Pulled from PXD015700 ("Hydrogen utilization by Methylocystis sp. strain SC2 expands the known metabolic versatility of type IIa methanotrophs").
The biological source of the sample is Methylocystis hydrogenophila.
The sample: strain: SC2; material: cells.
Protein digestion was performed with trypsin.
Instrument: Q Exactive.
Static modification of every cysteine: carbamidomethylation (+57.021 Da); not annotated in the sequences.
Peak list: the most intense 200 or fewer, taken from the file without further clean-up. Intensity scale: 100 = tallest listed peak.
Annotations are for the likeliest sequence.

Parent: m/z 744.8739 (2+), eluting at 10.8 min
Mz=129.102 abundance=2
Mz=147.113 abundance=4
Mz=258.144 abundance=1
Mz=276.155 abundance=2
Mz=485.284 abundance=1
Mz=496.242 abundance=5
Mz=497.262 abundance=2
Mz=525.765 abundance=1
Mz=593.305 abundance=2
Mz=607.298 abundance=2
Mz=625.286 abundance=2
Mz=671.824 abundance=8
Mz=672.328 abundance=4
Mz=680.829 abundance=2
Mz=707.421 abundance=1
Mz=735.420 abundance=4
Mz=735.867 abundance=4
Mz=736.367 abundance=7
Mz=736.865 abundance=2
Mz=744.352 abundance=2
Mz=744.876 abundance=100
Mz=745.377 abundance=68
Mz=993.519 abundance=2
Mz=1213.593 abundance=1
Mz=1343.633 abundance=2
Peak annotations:
y1+	147.113
y2+	276.155
y4+	496.242
y5+	625.286
b4+	485.284
b6+	735.420
b8+	993.519
b8++	497.262
b9++	525.765
b10+	1213.593
b10++	607.298
b11++	671.824
y1-H2O+	129.102
y2-H2O+	258.144
prec-H2O++	735.867
prec-NH3++	736.367
prec++	744.876
b11++ 13C	672.328
prec-NH3++ 13C	736.865
prec++ 13C	745.377
Match: RKAEHIEEGYEK [0.99]
Modifications: none | Molecular formula: C64H101N19O22 | Calculated mass: 1487.7369 Da | Bonds covered: 7 of 11 | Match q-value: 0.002 | Measured neutral mass: 1487.733 Da | Stretches of unproven order: R1-E4, H5-I6